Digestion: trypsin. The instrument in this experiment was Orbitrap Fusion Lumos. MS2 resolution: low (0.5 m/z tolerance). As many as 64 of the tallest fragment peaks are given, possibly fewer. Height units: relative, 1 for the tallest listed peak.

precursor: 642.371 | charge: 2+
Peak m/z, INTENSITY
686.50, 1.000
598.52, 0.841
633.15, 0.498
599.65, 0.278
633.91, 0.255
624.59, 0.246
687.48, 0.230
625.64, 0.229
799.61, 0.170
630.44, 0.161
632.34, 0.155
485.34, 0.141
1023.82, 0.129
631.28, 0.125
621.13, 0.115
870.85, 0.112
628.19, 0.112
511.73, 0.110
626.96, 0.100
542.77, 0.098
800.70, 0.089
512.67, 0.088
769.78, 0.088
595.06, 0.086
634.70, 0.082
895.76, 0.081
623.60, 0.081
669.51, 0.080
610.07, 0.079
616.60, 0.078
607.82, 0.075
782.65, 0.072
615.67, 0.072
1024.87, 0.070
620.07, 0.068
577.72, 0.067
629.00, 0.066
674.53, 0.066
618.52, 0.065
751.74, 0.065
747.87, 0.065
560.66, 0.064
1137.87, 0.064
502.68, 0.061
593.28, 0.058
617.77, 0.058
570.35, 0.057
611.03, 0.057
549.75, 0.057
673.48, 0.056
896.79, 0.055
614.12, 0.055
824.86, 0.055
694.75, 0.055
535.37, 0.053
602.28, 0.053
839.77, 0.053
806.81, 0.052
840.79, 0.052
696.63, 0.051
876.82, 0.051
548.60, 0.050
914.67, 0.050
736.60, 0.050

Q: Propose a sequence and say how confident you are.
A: KITAALPSLQNQ
Posterior probability: 99%
Lower-ranked matches: n/a

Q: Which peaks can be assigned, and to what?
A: 485.34 (y4-NH3 or b5), 598.52 (b6), 599.65 (b6 iso1), 633.15 (precursor-H2O++), 686.50 (y6), 687.48 (y6 iso1), 782.65 (b8), 799.61 (y7), 800.70 (y7 iso1), 895.76 (b9), 896.79 (b9 iso1), 1023.82 (b10), 1024.87 (b10 iso1)

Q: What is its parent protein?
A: DJ-1/PfpI domain-containing protein (SELMODRAFT_270751, D8RD66), residues 205 to 216.

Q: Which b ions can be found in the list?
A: b6, b8, b9 and b10.

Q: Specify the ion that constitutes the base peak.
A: You are looking at y6 at m/z 686.50, which corresponds to the last 6 residues (PSLQNQ), charge 1+.

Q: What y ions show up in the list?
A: y6 and y7.